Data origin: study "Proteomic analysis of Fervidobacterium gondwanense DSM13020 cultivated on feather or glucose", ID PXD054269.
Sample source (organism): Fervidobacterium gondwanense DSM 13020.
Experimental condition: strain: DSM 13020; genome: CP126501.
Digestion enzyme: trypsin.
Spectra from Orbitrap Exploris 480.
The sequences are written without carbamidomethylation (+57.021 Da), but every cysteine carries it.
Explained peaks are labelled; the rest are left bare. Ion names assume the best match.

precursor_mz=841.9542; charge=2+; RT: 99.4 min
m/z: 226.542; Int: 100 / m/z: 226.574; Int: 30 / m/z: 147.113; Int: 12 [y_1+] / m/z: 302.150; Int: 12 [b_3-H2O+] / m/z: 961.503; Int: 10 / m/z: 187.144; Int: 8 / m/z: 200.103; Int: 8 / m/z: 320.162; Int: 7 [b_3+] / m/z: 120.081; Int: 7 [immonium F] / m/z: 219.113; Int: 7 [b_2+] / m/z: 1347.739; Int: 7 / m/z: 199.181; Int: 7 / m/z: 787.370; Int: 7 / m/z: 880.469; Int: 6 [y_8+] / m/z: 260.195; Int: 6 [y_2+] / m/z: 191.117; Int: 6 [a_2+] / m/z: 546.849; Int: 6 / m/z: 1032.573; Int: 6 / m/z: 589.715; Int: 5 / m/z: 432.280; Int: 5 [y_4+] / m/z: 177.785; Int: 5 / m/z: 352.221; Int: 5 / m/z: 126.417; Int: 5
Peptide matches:
1. AFTLADAIAYVDTAIK | good
Modified residues: none; Error: +0.7 ppm; Bonds covered: 6 of 15; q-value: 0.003; Protein match: methylmalonyl-CoA mutase (SAMN02745226_00268, A0A1M7RX91)